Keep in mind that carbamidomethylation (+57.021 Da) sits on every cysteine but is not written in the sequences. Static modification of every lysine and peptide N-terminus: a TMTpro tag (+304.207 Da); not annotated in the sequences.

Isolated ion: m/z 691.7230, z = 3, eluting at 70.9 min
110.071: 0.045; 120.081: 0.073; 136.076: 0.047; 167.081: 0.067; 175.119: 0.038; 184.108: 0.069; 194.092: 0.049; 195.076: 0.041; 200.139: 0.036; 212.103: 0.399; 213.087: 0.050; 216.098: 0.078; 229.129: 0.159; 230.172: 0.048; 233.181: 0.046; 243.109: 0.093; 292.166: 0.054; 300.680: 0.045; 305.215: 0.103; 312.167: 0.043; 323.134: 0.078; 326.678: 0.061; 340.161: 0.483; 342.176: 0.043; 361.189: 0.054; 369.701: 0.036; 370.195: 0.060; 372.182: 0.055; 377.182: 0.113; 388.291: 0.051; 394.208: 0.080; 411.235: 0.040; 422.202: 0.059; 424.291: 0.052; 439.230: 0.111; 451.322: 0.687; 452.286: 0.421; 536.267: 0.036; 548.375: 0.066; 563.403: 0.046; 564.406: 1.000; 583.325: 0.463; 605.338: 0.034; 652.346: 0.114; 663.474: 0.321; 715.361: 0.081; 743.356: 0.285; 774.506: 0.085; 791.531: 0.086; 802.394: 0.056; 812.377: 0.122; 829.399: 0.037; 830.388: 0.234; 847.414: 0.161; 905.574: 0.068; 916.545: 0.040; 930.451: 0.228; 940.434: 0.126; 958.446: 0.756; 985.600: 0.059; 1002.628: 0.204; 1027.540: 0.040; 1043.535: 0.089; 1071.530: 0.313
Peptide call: FMCSQLPNQVLK
Confidence in the match: near certain, 99%
Lower-ranked matches: -
Modifications: only the fixed ones | Explained intensity: 78% | Backbone bonds with an ion: 11 of 11 | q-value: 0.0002 | From protein: EH domain-containing protein 4 (EHD4, Q9H223) | Residues: 139-150 | Protein's organism: Homo sapiens | Order not shown by the fragments: none
Fragment assignments: 564.406 -> y2, 958.446 -> b5, 451.322 -> y1, 340.161 -> internal-PNQ, 583.325 -> b2, 452.286 -> b1, 212.103 -> internal-PN, 663.474 -> y3, 1071.530 -> b6, 743.356 -> b3, 830.388 -> b4, 930.451 -> a5, 1002.628 -> y6, 940.434 -> b5-18, 812.377 -> b4-18, 439.230 -> internal-PNQV, 305.215 -> intact tag, 243.109 -> internal-NQ, 1043.535 -> a6, 791.531 -> y4, 774.506 -> y4-17, 715.361 -> a3, 216.098 -> internal-SQ, 120.081 -> imm. F, 184.108 -> internal-PN-28, 905.574 -> y5, 985.600 -> y6-17, 802.394 -> a4, 424.291 -> a1, 342.176 -> internal-NQV

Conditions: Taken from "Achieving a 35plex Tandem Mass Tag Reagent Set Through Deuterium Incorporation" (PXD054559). Sample species: Homo sapiens. Protein digestion was performed with trypsin. MS2 fragmentation method: HCD.